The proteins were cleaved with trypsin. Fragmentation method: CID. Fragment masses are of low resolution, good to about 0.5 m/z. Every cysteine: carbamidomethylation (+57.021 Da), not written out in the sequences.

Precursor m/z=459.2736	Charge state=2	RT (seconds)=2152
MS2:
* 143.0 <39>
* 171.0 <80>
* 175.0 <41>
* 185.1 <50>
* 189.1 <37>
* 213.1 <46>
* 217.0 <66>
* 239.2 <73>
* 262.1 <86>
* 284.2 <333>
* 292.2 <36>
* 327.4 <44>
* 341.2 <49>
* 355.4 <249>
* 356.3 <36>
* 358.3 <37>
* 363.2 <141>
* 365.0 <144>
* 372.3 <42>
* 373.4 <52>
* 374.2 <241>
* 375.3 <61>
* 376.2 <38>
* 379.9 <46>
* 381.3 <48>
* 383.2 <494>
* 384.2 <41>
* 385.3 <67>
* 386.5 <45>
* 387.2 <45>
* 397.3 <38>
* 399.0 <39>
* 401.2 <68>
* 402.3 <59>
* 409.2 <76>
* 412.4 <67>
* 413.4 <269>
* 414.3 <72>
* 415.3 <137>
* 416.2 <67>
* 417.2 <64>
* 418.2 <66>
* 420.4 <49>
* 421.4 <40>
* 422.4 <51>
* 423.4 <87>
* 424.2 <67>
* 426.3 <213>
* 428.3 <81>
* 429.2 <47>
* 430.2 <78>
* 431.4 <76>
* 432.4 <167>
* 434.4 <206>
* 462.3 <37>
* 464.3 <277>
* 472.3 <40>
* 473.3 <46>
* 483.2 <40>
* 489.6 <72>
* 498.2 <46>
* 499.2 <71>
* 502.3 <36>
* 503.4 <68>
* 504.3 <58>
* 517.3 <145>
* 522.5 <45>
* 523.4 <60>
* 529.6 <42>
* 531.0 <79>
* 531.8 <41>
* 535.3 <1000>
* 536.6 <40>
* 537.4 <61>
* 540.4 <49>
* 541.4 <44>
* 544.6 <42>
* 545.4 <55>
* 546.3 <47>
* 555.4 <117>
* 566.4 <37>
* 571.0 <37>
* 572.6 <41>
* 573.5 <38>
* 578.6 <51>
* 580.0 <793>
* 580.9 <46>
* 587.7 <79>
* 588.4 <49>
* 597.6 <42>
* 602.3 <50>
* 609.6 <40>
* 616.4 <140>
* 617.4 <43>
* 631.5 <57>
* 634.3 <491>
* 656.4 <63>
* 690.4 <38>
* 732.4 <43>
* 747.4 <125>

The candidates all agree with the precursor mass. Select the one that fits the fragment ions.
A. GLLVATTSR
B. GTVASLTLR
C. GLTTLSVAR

Answer: A

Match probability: 0.99
Fragment matches: {"175.0": "y1 +R", "262.1": "y2 +S", "363.2": "y3 +T", "464.3": "y4 +T", "535.3": "y5 +A", "634.3": "y6 +V", "747.4": "y7 +L", "374.2": "y7²⁺", "171.0": "b2 +GL", "284.2": "b3 +L", "383.2": "b4 +V", "555.4": "b6 +AT", "656.4": "b7 +T", "517.3": "y5-H2O", "616.4": "y6-H2O", "384.2": "b4 iso1"}